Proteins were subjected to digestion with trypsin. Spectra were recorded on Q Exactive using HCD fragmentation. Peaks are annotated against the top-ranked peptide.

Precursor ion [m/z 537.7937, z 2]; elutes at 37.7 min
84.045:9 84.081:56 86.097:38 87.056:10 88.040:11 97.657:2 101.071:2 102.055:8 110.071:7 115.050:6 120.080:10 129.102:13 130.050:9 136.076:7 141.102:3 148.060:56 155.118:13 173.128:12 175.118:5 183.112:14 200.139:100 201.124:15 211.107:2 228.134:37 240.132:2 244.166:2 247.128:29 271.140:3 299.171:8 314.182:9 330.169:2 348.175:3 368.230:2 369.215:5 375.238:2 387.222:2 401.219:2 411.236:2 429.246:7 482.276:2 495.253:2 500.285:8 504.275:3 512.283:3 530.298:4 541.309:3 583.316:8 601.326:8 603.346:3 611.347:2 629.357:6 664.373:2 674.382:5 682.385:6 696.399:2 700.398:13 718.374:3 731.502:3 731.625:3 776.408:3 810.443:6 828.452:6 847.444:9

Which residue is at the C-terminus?
Glutamate [E].

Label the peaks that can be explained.
mz,ion
148.060,y1
247.128,y2
348.175,y3
776.408,y6
847.444,y7
228.134,b2
299.171,b3
541.309,b4
828.452,b7
130.050,y1-H2O
330.169,y3-H2O
211.107,b2-NH3
810.443,b7-H2O
87.056,a1
200.139,a2
173.128,internal VT-CO
183.112,internal VT-H2O
201.124,internal VT
314.182,internal AK(+114.04)
387.222,internal SVTV
411.236,internal K(+114.04)SV-H2O
429.246,internal K(+114.04)SV
500.285,internal AK(+114.04)SV
84.045,imm. E-H2O
86.097,imm. L/I
102.055,imm. E

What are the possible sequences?
NLAK(+114.04)SVTVE [confident, 99%]

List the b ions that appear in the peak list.
b2, b3, b4 and b7.

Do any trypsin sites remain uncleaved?
It has none.